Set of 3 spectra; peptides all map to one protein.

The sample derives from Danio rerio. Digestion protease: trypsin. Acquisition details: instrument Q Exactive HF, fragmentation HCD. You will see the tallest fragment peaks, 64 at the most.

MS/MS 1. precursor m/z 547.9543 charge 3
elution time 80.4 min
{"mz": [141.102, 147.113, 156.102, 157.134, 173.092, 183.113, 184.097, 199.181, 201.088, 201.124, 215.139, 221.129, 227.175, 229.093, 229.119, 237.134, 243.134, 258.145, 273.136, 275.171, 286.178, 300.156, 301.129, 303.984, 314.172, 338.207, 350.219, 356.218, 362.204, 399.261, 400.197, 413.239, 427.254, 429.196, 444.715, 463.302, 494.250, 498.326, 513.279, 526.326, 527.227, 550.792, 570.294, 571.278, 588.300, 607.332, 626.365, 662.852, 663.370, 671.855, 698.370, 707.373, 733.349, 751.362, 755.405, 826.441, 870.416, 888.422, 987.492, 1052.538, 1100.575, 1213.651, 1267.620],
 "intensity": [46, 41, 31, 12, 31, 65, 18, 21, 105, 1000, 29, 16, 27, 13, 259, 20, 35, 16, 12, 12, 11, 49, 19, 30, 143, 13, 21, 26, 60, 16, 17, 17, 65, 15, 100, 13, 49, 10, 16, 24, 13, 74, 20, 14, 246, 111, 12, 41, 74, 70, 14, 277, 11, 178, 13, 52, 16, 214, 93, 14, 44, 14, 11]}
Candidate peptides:
- DLAEILVHYPESQK (confidence 0.99)
Peaks accounted for:
- y1, 147.113
- y3-NH3++, 173.092
- internal IL-CO, 199.181
- internal AE, 201.088
- a2, 201.124
- internal EI-CO, 215.139
- internal IL, 227.175
- b2, 229.119
- internal VH, 237.134
- internal EI, 243.134
- y2-NH3, 258.145
- internal HY-CO, 273.136
- y2, 275.171
- b3, 300.156
- internal HY, 301.129
- internal LAE, 314.172
- internal EIL-H2O, 338.207
- internal LVH, 350.219
- internal EIL, 356.218
- y3, 362.204
- internal VHY, 400.197
- internal LAEI, 427.254
- b4, 429.196
- y7++, 444.715
- internal ILVH, 463.302
- y8++, 494.250
- internal LVHY, 513.279
- internal HYPE, 527.227
- y9++, 550.792
- y5-H2O, 570.294
- y5-NH3, 571.278
- y5, 588.300
- y10++, 607.332
- y11-H2O++, 662.852
- y11++, 671.855
- y12-H2O++, 698.370
- y12++, 707.373
- y6-H2O, 733.349
- y6, 751.362
- y13-NH3++, 755.405
- y7-H2O, 870.416
- y7, 888.422
- y8, 987.492
- y9, 1100.575
- y10, 1213.651

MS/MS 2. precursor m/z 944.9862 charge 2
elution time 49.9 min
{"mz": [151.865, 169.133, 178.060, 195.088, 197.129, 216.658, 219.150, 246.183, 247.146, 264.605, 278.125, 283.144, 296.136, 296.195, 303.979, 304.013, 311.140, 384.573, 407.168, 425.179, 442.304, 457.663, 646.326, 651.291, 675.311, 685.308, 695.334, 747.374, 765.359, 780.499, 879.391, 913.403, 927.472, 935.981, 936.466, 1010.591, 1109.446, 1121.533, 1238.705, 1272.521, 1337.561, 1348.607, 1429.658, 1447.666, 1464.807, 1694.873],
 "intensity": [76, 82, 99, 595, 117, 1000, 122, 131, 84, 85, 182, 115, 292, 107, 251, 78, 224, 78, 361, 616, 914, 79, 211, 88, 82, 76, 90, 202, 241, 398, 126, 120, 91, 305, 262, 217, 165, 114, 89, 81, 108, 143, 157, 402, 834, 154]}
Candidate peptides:
- GHTEPEEVTEPAAVPVVK (confidence 0.99)
Peaks accounted for:
- internal VP-CO, 169.133
- b2, 195.088
- internal VP, 197.129
- y2, 246.183
- b3-H2O, 278.125
- b3, 296.136
- internal VPV, 296.195
- b4-H2O, 407.168
- b4, 425.179
- y4, 442.304
- internal PEEVTE, 685.308
- y8, 780.499
- b8, 879.391
- precursor-H2O++, 935.981
- precursor-NH3++, 936.466
- y10, 1010.591
- y12, 1238.705
- b13, 1348.607
- b14-H2O, 1429.658
- b14, 1447.666
- y14, 1464.807
- y16, 1694.873

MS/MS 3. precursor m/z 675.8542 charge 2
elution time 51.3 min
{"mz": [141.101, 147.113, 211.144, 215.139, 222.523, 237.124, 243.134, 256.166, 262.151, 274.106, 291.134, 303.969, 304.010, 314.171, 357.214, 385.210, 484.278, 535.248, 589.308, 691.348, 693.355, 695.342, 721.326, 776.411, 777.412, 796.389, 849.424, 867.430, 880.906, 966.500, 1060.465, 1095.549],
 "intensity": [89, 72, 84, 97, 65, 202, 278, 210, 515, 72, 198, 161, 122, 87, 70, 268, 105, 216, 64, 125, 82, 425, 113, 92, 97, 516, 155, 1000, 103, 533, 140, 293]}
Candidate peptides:
- AALEVATGQTFSR (confidence 0.99)
Peaks accounted for:
- internal LE-CO, 215.139
- internal LE, 243.134
- b3, 256.166
- y2, 262.151
- internal ALE, 314.171
- a4, 357.214
- b4, 385.210
- b5, 484.278
- y6, 695.342
- y7, 796.389
- y8-H2O, 849.424
- y8, 867.430
- y9, 966.500
- y10, 1095.549

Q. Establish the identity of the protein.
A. Uncharacterized protein cngb1a isoform X1 (cngb1a, A0A8M3AS70).

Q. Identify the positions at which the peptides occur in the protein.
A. GHTEPEEVTEPAAVPVVK (126-143), DLAEILVHYPESQK (1141-1154), AALEVATGQTFSR (1196-1208).

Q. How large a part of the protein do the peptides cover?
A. 45 of the 1302 residues, or 3%.